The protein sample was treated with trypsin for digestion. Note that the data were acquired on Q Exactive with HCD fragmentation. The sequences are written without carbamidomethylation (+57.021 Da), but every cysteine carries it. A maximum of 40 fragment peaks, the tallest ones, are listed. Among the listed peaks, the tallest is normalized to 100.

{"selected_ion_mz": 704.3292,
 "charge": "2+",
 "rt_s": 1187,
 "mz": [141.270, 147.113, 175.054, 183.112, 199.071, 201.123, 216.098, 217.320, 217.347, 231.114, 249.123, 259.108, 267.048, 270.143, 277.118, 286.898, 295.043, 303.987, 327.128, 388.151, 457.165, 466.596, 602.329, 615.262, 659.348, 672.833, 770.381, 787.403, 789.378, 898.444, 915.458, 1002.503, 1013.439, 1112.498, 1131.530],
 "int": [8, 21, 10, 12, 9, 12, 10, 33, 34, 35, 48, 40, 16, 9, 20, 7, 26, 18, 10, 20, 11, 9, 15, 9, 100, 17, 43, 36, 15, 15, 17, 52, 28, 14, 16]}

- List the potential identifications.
  EFESQQGGGQNVK (very strong)

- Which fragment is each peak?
  147.11: y(1)
602.33: y(6)
659.35: y(7)
787.40: y(8)
915.46: y(9)
1002.50: y(10)
1131.53: y(11)
277.12: b(2)
770.38: y(8)-NH3
898.44: y(9)-NH3
259.11: b(2)-H2O
388.15: b(3)-H2O
249.12: a(2)
216.10: int(SQ)

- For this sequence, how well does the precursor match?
  The calculated value is m/z 704.3286, and the resulting error is +0.9 ppm.

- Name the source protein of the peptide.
  FYVE, RhoGEF and PH domain containing 5 (FGD5, F1MUW3), residues 1054 to 1066.

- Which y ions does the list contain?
  y1, y6, y7, y8, y9, y10 and y11.